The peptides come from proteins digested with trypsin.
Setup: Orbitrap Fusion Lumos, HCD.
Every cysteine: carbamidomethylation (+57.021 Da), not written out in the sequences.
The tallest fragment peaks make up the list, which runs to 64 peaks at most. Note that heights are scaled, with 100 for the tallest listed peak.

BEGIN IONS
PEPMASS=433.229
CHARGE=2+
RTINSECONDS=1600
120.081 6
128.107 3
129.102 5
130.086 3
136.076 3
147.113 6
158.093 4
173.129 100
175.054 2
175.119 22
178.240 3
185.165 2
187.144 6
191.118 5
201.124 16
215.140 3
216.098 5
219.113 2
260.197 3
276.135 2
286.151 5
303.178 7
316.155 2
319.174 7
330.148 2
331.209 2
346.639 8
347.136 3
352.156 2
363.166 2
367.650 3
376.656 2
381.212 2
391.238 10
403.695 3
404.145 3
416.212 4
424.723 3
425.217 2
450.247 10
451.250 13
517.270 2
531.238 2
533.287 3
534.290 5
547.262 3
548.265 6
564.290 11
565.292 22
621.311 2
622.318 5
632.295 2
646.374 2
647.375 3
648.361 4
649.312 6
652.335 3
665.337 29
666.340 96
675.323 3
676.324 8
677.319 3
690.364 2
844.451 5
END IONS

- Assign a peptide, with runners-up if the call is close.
  SLTNFQR (0.99)

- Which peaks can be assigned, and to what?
  immonium F 120.081, y1-NH3 158.093, a2 173.129, y1 175.119, internal-LT-CO 187.144, b2 201.124, internal-LT 215.140, internal-TN 216.098, internal-FQ 276.135, y2-NH3 286.151, y2 303.178, internal-TNF 363.166, b4 416.212, y3 450.247, y4-NH3 547.262, y4 564.290, y5 665.337

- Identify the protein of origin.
  Quinate 5-dehydrogenase (Moth_0149, Q2RM52), residues 158 to 164; it is shared, with other genes numbering 2.

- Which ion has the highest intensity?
  For m/z 173.129, the assignment is a2: the first 2 residues (SL), charge 1+, minus CO.